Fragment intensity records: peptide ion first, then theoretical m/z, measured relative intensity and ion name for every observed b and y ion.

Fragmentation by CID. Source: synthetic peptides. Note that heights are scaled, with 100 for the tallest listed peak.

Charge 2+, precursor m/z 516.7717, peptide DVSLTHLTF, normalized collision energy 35
<pre>
166.086 = 34 <y1>
215.103 = 28 <b2>
267.134 = 12 <y2>
302.135 = 5 <b3>
366.208 = 1 <y6++>
380.218 = 3 <y3>
409.724 = 10 <y7++>
415.219 = 7 <b4>
434.232 = 34 <b8++>
459.258 = 5 <y8++>
516.266 = 2 <b5>
618.325 = 16 <y5>
653.325 = 8 <b6>
731.409 = 9 <y6>
766.409 = 21 <b7>
818.441 = 92 <y7>
867.457 = 100 <b8>
</pre>

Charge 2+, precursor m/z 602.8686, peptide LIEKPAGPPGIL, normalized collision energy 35
<pre>
227.175 = 11 <b2>
245.186 = 1 <y2>
355.216 = 4 <b7++>
356.218 = 13 <b3>
399.260 = 5 <y4>
425.263 = 2 <y9++>
452.269 = 2 <b9++>
480.779 = 17 <b10++>
484.313 = 13 <b4>
489.785 = 11 <y10++>
496.313 = 13 <y5>
537.321 = 100 <b11++>
546.327 = 12 <y11++>
553.334 = 8 <y6>
581.366 = 4 <b5>
652.403 = 7 <b6>
709.424 = 12 <b7>
721.424 = 28 <y8>
806.477 = 6 <b8>
849.519 = 15 <y9>
903.530 = 1 <b9>
960.551 = 11 <b10>
978.562 = 29 <y10>
1073.635 = 3 <b11>
1091.646 = 2 <y11>
</pre>

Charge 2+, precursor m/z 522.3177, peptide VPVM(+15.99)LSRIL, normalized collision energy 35
<pre>
197.128 = 9 <b2>
245.186 = 3 <y2>
296.197 = 4 <b3>
374.723 = 2 <y6++>
400.228 = 25 <b7++>
401.287 = 6 <y3>
424.257 = 11 <y7++>
443.232 = 20 <b4>
456.770 = 16 <b8++>
472.784 = 100 <y8++>
488.319 = 17 <y4>
556.316 = 3 <b5>
601.403 = 24 <y5>
643.348 = 2 <b6>
748.439 = 29 <y6>
799.449 = 8 <b7>
847.507 = 20 <y7>
912.534 = 3 <b8>
944.560 = 6 <y8>
</pre>

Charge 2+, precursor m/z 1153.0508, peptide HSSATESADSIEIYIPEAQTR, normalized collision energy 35
<pre>
475.262 = 11 <y4>
613.258 = 3 <b6>
700.290 = 2 <b7>
701.358 = 100 <y6>
771.327 = 3 <b8>
814.442 = 31 <y7>
886.354 = 19 <b9>
973.386 = 4 <b10>
977.505 = 39 <y8>
1086.470 = 12 <b11>
1090.589 = 15 <y9>
1215.512 = 14 <b12>
1219.632 = 24 <y10>
1328.596 = 28 <b13>
1332.716 = 5 <y11>
1419.748 = 26 <y12>
1491.660 = 28 <b14>
1534.775 = 9 <y13>
1604.744 = 78 <b15>
1605.812 = 52 <y14>
1692.844 = 11 <y15>
1821.886 = 3 <y16>
1830.839 = 3 <b17>
1922.934 = 3 <y17>
1993.971 = 2 <y18>
</pre>

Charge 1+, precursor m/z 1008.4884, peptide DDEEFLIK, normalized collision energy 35
<pre>
360.104 = 5 <b3>
373.281 = 9 <y3>
489.146 = 22 <b4>
520.349 = 25 <y4>
636.215 = 44 <b5>
649.392 = 21 <y5>
749.299 = 100 <b6>
778.435 = 74 <y6>
862.383 = 31 <b7>
893.461 = 41 <y7>
</pre>

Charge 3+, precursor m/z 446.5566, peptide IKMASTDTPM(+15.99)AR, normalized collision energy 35
<pre>
175.119 = 17 <y1>
187.117 = 2 <b3++>
197.099 = 5 <y3++>
242.186 = 27 <b2>
246.156 = 58 <y2>
296.150 = 25 <y5++>
316.675 = 5 <b6++>
353.663 = 5 <y6++>
373.227 = 13 <b3>
374.189 = 30 <b7++>
393.191 = 12 <y3>
404.187 = 10 <y7++>
424.713 = 97 <b8++>
473.239 = 3 <b9++>
483.221 = 3 <y9++>
490.244 = 100 <y4>
531.296 = 15 <b5>
546.757 = 3 <b10++>
548.742 = 12 <y10++>
582.275 = 5 <b11++>
591.292 = 18 <y5>
612.789 = 5 <y11++>
632.344 = 10 <b6>
706.319 = 10 <y6>
747.371 = 13 <b7>
848.418 = 13 <b8>
</pre>

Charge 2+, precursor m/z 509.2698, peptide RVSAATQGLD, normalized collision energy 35
<pre>
247.129 = 2 <y2>
256.177 = 1 <b2>
304.150 = 4 <y3>
343.209 = 2 <b3>
386.209 = 13 <b8++>
414.246 = 3 <b4>
432.209 = 7 <y4>
442.751 = 100 <b9++>
485.283 = 10 <b5>
533.257 = 6 <y5>
586.331 = 7 <b6>
604.294 = 2 <y6>
675.331 = 2 <y7>
714.389 = 13 <b7>
762.363 = 1 <y8>
771.411 = 21 <b8>
884.495 = 3 <b9>
</pre>

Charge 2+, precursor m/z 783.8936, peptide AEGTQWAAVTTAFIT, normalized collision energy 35
<pre>
233.150 = 3 <y2>
380.218 = 3 <y3>
451.255 = 2 <y4>
487.215 = 5 <b5>
552.303 = 10 <y5>
653.350 = 74 <y6>
673.294 = 11 <b6>
744.331 = 18 <b7>
752.419 = 39 <y7>
815.368 = 23 <b8>
823.456 = 13 <y8>
894.493 = 6 <y9>
914.437 = 100 <b9>
1015.484 = 15 <b10>
1080.572 = 6 <y10>
1116.532 = 5 <b11>
1187.569 = 16 <b12>
1334.638 = 35 <b13>
</pre>

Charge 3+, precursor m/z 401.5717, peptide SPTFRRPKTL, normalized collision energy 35
<pre>
132.102 = 5 <y1>
185.092 = 9 <b2>
233.150 = 5 <y2>
361.245 = 5 <y3>
373.209 = 100 <b6++>
385.753 = 31 <y6++>
458.297 = 2 <y4>
459.288 = 12 <y7++>
485.783 = 84 <b8++>
509.811 = 64 <y8++>
536.307 = 22 <b9++>
558.338 = 45 <y9++>
</pre>

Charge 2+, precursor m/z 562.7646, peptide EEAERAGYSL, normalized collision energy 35
<pre>
219.134 = 16 <y2>
259.092 = 2 <b2>
330.130 = 2 <b3>
333.682 = 2 <y6++>
382.197 = 7 <y3>
433.722 = 4 <y8++>
439.219 = 4 <y4>
497.217 = 26 <b9++>
498.243 = 100 <y9++>
510.256 = 9 <y5>
615.273 = 1 <b5>
666.357 = 7 <y6>
686.310 = 2 <b6>
743.332 = 2 <b7>
795.400 = 2 <y7>
866.437 = 6 <y8>
906.395 = 7 <b8>
993.427 = 1 <b9>
</pre>

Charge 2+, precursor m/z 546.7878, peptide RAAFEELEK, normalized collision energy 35
<pre>
228.146 = 2 <b2>
276.155 = 15 <y2>
288.150 = 3 <b5++>
299.183 = 4 <b3>
352.672 = 4 <b6++>
389.239 = 36 <y3>
397.700 = 1 <y6++>
409.214 = 3 <b7++>
433.219 = 1 <y7++>
446.251 = 16 <b4>
468.737 = 3 <y8++>
473.735 = 3 <b8++>
518.282 = 34 <y4>
575.294 = 45 <b5>
647.325 = 4 <y5>
704.336 = 100 <b6>
794.393 = 2 <y6>
817.420 = 80 <b7>
865.430 = 4 <y7>
936.467 = 7 <y8>
946.463 = 100 <b8>
</pre>

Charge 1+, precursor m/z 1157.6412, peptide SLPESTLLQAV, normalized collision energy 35
<pre>
427.219 = 2 <b4>
543.350 = 5 <y5>
615.298 = 5 <b6>
644.398 = 2 <y6>
728.383 = 13 <b7>
841.467 = 26 <b8>
957.525 = 64 <y9>
969.525 = 44 <b9>
1040.562 = 100 <b10>
</pre>